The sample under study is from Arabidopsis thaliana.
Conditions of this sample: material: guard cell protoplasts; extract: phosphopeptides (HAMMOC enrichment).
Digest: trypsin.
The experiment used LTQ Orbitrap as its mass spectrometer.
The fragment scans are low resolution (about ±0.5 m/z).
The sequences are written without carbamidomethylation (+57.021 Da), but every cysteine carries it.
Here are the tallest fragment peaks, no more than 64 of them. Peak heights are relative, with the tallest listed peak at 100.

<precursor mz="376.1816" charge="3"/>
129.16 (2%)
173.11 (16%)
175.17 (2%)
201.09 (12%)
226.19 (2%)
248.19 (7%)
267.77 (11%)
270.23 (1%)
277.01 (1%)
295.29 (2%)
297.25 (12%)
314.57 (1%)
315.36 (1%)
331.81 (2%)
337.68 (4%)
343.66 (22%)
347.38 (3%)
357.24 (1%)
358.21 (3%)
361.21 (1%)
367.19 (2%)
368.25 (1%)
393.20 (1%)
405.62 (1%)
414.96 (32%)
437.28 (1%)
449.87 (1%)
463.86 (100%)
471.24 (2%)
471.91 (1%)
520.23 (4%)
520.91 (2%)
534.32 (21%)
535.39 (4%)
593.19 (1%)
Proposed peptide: SLS(ph)PKPFDR
Probability correct: 0.99
Also possible: none found
Formula: C47H76N13O17P
Precursor error: +0.9 ppm
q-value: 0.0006
Residues the ladder does not order: S3-K5, P6-R9
Peak labels:
  534.32 y4
  267.77 y4^2+
  463.86 y7^2+
  520.23 y8^2+
  347.38 y8^3+
  201.09 b2
  297.25 b5^2+
  414.96 y7-H3PO4^2+
  471.24 y8-H3PO4^2+
  367.19 b4-H3PO4
  248.19 b5-H3PO4^2+
  173.11 a2
  343.66 prec-H3PO4^3+
  535.39 y4 isotope